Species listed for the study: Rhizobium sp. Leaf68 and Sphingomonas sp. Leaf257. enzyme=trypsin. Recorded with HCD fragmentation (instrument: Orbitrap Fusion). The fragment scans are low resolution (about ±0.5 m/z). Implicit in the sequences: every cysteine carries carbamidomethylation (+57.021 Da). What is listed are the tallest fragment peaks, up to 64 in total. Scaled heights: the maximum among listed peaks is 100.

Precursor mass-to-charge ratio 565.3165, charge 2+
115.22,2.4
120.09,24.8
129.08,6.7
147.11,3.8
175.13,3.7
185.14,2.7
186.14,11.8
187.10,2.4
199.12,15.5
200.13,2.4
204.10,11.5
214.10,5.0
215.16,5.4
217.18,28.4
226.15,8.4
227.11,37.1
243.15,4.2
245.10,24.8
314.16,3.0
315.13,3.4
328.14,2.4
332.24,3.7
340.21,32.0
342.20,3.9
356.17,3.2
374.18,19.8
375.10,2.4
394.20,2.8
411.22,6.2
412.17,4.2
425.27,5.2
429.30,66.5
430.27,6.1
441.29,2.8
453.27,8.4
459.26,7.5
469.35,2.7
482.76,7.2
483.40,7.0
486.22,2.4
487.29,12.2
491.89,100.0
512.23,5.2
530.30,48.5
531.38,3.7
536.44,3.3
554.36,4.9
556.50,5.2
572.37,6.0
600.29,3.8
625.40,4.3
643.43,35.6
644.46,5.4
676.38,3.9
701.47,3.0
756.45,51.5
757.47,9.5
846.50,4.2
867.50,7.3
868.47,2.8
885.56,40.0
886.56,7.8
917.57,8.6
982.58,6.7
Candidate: FPELITPQGK (prob. 99%)
Molecular formula: C53H84N12O15
Theoretical neutral mass: 1128.6179 Da
Bonds covered: 9 of 9
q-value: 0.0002
Identified fragments:
115.22,2.4 "unassigned"
120.09,24.8 "unassigned"
129.08,6.7 "y1-H2O"
147.11,3.8 "y1"
175.13,3.7 "unassigned"
185.14,2.7 "unassigned"
186.14,11.8 "y2-H2O"
187.10,2.4 "unassigned"
199.12,15.5 "unassigned"
200.13,2.4 "unassigned"
204.10,11.5 "y2"
214.10,5.0 "unassigned"
215.16,5.4 "unassigned"
217.18,28.4 "a2"
226.15,8.4 "unassigned"
227.11,37.1 "b2-H2O"
243.15,4.2 "unassigned"
245.10,24.8 "b2"
314.16,3.0 "y3-H2O"
315.13,3.4 "y3-NH3"
328.14,2.4 "unassigned"
332.24,3.7 "y3"
340.21,32.0 "unassigned"
342.20,3.9 "unassigned"
356.17,3.2 "b3-H2O"
374.18,19.8 "b3"
375.10,2.4 "b3 M+1"
394.20,2.8 "unassigned"
411.22,6.2 "y4-H2O"
412.17,4.2 "unassigned"
425.27,5.2 "unassigned"
429.30,66.5 "y4"
430.27,6.1 "y4 M+1"
441.29,2.8 "unassigned"
453.27,8.4 "unassigned"
459.26,7.5 "a4"
469.35,2.7 "b4-H2O"
482.76,7.2 "unassigned"
483.40,7.0 "unassigned"
486.22,2.4 "unassigned"
487.29,12.2 "b4"
491.89,100.0 "y9++"
512.23,5.2 "y5-H2O"
530.30,48.5 "y5"
531.38,3.7 "y5 M+1"
536.44,3.3 "unassigned"
554.36,4.9 "unassigned"
556.50,5.2 "unassigned"
572.37,6.0 "a5"
600.29,3.8 "b5"
625.40,4.3 "y6-H2O"
643.43,35.6 "y6"
644.46,5.4 "y6 M+1"
676.38,3.9 "unassigned"
701.47,3.0 "b6"
756.45,51.5 "y7"
757.47,9.5 "y7 M+1"
846.50,4.2 "unassigned"
867.50,7.3 "y8-H2O"
868.47,2.8 "unassigned"
885.56,40.0 "y8"
886.56,7.8 "y8 M+1"
917.57,8.6 "unassigned"
982.58,6.7 "y9"